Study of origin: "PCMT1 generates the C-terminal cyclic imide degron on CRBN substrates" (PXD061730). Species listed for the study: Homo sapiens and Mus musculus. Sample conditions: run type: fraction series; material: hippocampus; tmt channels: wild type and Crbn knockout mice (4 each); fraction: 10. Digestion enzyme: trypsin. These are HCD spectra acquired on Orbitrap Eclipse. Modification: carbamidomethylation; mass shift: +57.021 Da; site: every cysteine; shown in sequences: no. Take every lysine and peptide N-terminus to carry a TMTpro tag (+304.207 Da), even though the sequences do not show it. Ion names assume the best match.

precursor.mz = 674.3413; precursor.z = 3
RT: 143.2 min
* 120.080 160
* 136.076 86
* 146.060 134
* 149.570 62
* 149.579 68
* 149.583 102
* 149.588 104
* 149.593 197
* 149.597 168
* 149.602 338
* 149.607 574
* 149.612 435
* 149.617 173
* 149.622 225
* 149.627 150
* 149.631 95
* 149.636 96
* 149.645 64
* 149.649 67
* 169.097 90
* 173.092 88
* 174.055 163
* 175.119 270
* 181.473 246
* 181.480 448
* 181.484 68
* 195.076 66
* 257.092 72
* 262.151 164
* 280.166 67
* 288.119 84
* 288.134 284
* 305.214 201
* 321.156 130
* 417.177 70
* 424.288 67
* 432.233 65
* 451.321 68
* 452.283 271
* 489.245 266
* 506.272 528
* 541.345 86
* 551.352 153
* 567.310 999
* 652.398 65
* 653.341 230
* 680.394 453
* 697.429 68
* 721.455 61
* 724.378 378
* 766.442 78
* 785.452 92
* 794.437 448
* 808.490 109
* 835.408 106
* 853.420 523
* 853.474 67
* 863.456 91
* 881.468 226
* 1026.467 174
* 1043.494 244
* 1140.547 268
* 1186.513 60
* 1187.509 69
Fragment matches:
120.08 immonium F
136.08 immonium Y
169.10 internal PA
175.12 y1+
288.13 internal PW[+3.9949]
305.21 cleaved tag
321.16 y2-NH3+
417.18 internal PW[+3.9949]E
424.29 a1+
452.28 b1+
489.25 y4-NH3+
506.27 y4+
567.31 b2+
652.40 a3+
653.34 y5+
680.39 b3+
724.38 y6+
766.44 a4+
794.44 b4+
835.41 y7-H2O+
853.42 y7+
853.47 a5+
863.46 b5-H2O+
881.47 b5+
1026.47 y8-NH3+
1043.49 y8+
1140.55 y9+
Interpretation: FDLNSPW[+3.9949]EAFPAYR
Est. probability: 0.90
Modified residues: oxidation to kynurenine on W7
Explained intensity: 56%
Protein's organism: Mus musculus
Residues the ladder does not order: P11-Y13